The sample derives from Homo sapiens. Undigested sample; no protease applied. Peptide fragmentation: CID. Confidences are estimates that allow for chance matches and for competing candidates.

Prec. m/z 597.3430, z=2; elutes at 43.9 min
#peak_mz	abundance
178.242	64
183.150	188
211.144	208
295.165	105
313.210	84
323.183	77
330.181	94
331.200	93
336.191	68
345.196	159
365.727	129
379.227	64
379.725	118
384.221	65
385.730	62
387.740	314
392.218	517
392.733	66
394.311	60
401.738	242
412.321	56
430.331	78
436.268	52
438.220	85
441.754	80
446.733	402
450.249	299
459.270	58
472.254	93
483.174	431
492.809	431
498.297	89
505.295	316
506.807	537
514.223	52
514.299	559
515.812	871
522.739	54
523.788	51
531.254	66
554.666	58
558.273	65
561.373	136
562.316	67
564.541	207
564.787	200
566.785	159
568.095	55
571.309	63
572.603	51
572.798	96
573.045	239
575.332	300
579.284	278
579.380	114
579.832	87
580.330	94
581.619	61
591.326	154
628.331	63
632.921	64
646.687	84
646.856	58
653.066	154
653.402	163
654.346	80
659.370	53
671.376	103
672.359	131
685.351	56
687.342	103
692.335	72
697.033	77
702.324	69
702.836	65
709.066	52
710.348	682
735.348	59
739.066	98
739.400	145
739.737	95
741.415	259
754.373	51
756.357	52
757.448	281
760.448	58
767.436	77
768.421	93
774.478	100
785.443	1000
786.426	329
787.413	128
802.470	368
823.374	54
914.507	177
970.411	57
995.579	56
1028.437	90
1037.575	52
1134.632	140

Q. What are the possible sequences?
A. RRFQTIPLY
Probability: 99%
Close rivals: none

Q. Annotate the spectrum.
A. y(2) (295.165), b(2) (313.210), b(5)-H2O++ (336.191), b(5)++ (345.196), y(3) (392.218), b(6)-H2O++ (392.733), b(6)++ (401.738), b(7)-NH3++ (441.754), b(8)-NH3++ (498.297), b(8)++ (506.807), b(4)-NH3 (571.309), b(5)-H2O (671.376), b(5)-NH3 (672.359), a(6) (774.478), b(6)-NH3 (785.443), b(6) (802.470), b(8)-NH3 (995.579), y(8) (1037.575)

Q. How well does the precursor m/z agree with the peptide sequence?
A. The error is -0.2 ppm, given a calculated m/z of 597.3431.

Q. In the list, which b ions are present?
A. b2, b5, b6 and b8.

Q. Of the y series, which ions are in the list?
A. y2, y3 and y8.